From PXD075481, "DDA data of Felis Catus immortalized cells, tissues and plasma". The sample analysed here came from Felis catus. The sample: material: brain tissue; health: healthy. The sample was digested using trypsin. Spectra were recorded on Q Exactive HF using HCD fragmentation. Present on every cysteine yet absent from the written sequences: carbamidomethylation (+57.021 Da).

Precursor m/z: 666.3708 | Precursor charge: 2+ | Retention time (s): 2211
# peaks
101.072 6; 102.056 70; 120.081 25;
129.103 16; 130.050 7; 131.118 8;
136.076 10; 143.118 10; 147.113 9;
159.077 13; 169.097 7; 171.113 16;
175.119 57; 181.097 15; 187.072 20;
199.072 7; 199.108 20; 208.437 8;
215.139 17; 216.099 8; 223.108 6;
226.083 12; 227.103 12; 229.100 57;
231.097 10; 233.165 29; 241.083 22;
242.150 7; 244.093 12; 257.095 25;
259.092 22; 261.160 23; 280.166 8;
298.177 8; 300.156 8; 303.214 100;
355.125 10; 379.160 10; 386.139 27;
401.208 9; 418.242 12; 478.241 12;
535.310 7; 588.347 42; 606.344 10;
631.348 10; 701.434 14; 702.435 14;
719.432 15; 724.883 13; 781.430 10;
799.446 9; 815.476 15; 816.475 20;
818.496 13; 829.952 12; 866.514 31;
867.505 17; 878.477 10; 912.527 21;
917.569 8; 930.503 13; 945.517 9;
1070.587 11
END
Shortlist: {"ESPTVVLASSLTK": 0.99}
Modified residues: none
Elemental formula: C58H102N14O21
Monoisotopic mass: 1330.7344 Da
Error: -5.5 ppm
Cleavages seen: 6 of 12
From protein: LIM and calponin homology domains 1 (LIMCH1, A0ABI7ZIM3)
Position in protein: 1120-1132
Taxon: Felis catus
Order not fixed by the main ion series: E1-T4, S9-T12
Interpreted peaks: 102.056 a1 | 129.103 y1-H2O | 147.113 y1 | 199.072 b2-H2O | 535.310 y5 | 606.344 y6 | 719.432 y7 | 818.496 y8 | 917.569 y9